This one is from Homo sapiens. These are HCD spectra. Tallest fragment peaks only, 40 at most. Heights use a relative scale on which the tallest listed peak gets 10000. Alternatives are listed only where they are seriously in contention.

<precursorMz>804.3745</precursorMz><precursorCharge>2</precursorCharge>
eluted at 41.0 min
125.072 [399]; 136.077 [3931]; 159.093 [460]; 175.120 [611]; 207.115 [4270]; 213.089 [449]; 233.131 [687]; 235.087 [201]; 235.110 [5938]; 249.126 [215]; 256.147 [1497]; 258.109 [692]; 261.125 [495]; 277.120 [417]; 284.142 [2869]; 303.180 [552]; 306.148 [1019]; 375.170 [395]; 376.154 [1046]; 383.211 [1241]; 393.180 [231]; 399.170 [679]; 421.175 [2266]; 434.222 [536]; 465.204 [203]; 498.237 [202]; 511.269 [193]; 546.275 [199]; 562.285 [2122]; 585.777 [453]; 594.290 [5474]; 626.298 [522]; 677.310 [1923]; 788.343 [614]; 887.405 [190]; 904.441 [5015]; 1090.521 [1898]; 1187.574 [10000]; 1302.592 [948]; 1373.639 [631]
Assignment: YAADPWVQDQMQR [almost certain]
Molecular formula: C70H102N20O22S; Calculated monoisotopic mass: 1606.7198 Da; Error: +9.1 ppm; Share of listed intensity explained: 93%; Source protein: NudC domain-containing protein 2 (NUDCD2, Q8WVJ2); Protein's organism: Homo sapiens; Observed mass: 1606.734 Da; Order not shown by the fragments: Y1-A2, V7-Q8
Marked peaks: 175.120: y1 +R; 303.180: y2 +Q; 434.222: y3 +M; 562.285: y4 +Q; 677.310: y5 +D; 904.441: y7 +VQ; 1090.521: y8 +W; 1187.574: y9 +P; 594.290: y9++; 1302.592: y10 +D; 1373.639: y11 +A; 235.110: b2 +YA; 306.148: b3 +A; 421.175: b4 +D; 788.343: y6-NH3; 887.405: y7-NH3; 585.777: y9-NH3++; 207.115: a2; 393.180: a4; 213.089: internal-DP; 256.147: internal-PW-CO; 258.109: internal-AAD; 284.142: internal-PW; 383.211: internal-PWV; 399.170: internal-DPW; 498.237: internal-DPWV; 511.269: internal-PWVQ; 626.298: internal-PWVQD; 136.077: immonium Y; 159.093: immonium W